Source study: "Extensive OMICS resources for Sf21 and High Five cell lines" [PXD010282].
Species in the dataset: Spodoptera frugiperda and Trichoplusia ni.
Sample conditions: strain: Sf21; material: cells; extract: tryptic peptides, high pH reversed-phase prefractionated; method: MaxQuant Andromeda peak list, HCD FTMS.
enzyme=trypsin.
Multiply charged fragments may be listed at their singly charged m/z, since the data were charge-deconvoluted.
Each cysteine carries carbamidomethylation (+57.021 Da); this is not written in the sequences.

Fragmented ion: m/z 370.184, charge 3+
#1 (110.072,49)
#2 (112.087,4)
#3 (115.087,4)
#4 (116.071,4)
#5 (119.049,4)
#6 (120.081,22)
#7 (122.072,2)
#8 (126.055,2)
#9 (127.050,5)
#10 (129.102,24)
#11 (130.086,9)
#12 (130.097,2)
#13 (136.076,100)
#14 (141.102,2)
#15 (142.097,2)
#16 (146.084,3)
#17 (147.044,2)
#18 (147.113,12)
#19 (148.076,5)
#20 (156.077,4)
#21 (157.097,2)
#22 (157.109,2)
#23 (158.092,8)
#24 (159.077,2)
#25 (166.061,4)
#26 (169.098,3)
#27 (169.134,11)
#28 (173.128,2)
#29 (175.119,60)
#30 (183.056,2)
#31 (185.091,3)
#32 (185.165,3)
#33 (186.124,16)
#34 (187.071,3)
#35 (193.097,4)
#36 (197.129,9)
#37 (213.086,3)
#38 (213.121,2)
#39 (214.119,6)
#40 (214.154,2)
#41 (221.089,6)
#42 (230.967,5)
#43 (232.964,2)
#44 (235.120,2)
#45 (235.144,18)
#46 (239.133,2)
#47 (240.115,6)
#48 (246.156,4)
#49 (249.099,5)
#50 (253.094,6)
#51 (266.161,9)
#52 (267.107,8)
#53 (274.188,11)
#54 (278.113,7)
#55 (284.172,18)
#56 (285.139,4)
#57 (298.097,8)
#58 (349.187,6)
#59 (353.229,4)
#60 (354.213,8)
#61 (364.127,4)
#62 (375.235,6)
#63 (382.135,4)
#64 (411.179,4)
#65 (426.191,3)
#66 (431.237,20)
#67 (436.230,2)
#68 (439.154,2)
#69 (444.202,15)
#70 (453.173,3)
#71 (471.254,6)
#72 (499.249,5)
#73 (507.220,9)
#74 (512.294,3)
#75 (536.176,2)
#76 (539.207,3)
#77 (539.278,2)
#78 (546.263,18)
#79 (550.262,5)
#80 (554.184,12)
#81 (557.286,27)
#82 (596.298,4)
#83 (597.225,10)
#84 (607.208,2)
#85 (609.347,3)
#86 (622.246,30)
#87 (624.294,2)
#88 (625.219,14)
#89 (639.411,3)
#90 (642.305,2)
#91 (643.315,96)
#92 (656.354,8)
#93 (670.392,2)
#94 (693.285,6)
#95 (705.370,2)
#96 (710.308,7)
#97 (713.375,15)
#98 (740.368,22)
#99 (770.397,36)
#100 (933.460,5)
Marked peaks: Imm-H = 110.072 | Imm-R-17 = 112.087 | y1-18 = 157.109 | y1-17 = 158.092 | y1 = 175.119 | y3^2 = 186.124 | y2 = 274.188 | y3-18 = 353.229 | y3-17 = 354.213 | b4 = 439.154 | b5-18 = 536.176 | b5 = 554.184 | a6 = 597.225 | b6-18 = 607.208 | b6 = 625.219 | y6 = 670.392
What it could be:
- GDEHDAIPVR (99%)
Modified residues: none; Calculated mass: 1107.5309 Da; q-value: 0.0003; Neutral mass: 1107.530 Da